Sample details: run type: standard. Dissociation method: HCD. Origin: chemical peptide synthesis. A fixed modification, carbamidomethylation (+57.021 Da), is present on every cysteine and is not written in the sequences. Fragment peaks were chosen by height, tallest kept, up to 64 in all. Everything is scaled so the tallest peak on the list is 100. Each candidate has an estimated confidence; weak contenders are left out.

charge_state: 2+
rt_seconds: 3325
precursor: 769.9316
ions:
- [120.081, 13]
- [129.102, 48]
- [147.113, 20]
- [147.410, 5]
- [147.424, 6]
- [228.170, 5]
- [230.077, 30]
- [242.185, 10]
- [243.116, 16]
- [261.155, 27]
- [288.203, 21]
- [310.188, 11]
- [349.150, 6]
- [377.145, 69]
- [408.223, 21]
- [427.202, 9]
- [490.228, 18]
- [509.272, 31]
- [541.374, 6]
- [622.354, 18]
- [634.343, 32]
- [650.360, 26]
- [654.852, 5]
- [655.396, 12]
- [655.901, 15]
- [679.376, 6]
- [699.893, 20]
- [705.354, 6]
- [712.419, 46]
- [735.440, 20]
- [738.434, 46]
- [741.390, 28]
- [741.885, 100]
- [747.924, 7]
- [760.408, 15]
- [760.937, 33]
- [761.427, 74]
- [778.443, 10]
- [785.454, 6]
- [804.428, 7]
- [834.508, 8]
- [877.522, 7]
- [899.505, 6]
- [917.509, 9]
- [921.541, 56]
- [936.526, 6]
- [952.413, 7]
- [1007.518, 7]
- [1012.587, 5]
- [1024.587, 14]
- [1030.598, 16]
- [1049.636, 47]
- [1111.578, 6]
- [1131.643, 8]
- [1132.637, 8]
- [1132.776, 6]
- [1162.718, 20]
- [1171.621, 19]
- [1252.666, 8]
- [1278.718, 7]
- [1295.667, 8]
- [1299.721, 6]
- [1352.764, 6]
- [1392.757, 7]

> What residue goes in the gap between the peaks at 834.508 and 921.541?
Observed difference: 87.033. Matching residue: serine (S). Residue mass: 87.032.

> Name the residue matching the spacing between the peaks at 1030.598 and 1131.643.
Taking the difference yields 101.045, in agreement with threonine (T), residue mass 101.048.

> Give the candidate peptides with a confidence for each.
DNFLKSVLLTFNK (firm)

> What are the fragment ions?
imm. F 120.08; y1-H2O 129.10; y1 147.11; b2 230.08; internal-LK 242.19; y2 261.16; a3 349.15; b3 377.15; y3 408.22; b4 490.23; y4 509.27; y5 622.35; y11^2 655.40; y11^2 M+1 655.90; b6 705.35; y12^2 712.42; y6 735.44; b7 804.43; y7 834.51; b8-H2O 899.51; b8 917.51; y8 921.54; b9-H2O 1012.59; b9 1030.60; y9 1049.64; b10 1131.64; b10 M+1 1132.64; y10 1162.72; b11 1278.72; b12 1392.76

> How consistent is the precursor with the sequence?
The error is -1.2 ppm relative to the theoretical m/z of 769.9325.